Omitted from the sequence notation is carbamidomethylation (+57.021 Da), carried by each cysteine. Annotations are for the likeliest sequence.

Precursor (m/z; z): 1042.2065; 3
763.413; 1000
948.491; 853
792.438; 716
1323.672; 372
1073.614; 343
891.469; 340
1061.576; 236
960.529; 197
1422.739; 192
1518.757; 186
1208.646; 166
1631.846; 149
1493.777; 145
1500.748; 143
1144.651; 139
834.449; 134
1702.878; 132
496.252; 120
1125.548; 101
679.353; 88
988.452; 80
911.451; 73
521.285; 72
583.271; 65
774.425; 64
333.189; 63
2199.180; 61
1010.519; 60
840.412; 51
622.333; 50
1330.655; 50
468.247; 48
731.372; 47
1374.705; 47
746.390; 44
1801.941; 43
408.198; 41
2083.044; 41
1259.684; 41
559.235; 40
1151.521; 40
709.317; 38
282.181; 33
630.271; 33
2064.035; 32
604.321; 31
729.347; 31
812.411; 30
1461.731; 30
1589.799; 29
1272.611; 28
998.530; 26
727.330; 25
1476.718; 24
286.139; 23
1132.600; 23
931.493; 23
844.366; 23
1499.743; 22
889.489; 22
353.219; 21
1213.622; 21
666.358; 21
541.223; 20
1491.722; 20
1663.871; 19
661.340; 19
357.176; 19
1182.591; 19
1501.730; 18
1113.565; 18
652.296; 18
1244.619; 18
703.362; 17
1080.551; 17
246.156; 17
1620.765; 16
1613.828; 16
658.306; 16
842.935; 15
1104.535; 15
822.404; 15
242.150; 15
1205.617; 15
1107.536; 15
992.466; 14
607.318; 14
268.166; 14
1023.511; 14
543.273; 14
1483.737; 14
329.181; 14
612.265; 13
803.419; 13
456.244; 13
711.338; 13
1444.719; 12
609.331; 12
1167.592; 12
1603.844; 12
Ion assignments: int. QI = 242.15 | y2 = 246.16 | int. GLP = 268.17 | int. LPA = 282.18 | int. AVD = 286.14 | int. SGLA = 329.18 | y3 = 333.19 | int. PAIA = 353.22 | b4 = 408.20 | int. PAIAD = 468.25 | y4 = 496.25 | b5 = 521.29 | int. PAIADD = 583.27 | b6-H2O = 604.32 | y5 = 609.33 | b6 = 622.33 | b7-H2O = 661.34 | y6 = 666.36 | b7 = 679.35 | y14-NH3^2 = 703.36 | b15^2 = 731.37 | y7-NH3 = 746.39 | y7 = 763.41 | b8-H2O = 774.43 | b8 = 792.44 | y8 = 834.45 | b18-H2O^2 = 842.94 | b9 = 889.49 | y9 = 891.47 | y10 = 948.49 | b10 = 960.53 | b21-H2O^2 = 1023.51 | y11 = 1061.58 | b11 = 1073.61 | b22-NH3^2 = 1080.55 | b12 = 1144.65 | y12 = 1208.65 | b13 = 1259.68 | y13 = 1323.67 | b14 = 1374.71 | y14 = 1422.74 | b15-NH3 = 1444.72 | b15 = 1461.73 | y15 = 1493.78 | b16-H2O = 1500.75 | b16-NH3 = 1501.73 | b16 = 1518.76 | a17 = 1603.84 | b17-H2O = 1613.83 | b17 = 1631.85 | y17 = 1663.87 | b18 = 1702.88 | b19 = 1801.94 | b21 = 2064.04
Likeliest peptide: HAAQITGLPAIADDSGLAVDFLGGAPGIYSAR 0.99
Modifications: none; Molecular formula: C139H218N38O44; Intensity explained: 84%; Bonds covered: 27 of 31; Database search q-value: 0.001; Precursor neutral mass: 3123.598 Da

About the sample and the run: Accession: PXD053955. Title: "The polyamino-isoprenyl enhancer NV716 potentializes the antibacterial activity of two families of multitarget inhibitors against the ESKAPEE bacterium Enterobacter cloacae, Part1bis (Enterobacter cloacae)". organism=Enterobacter cloacae. Sample conditions: strain: ATCC 23355; material: cell lysate; extract: streptavidin enrichment of click-labelled proteins. Proteins were cut into peptides with trypsin. Mass spectrometer used: Q Exactive Plus. Fragments with a clear isotope pattern were recalculated as singly charged ions.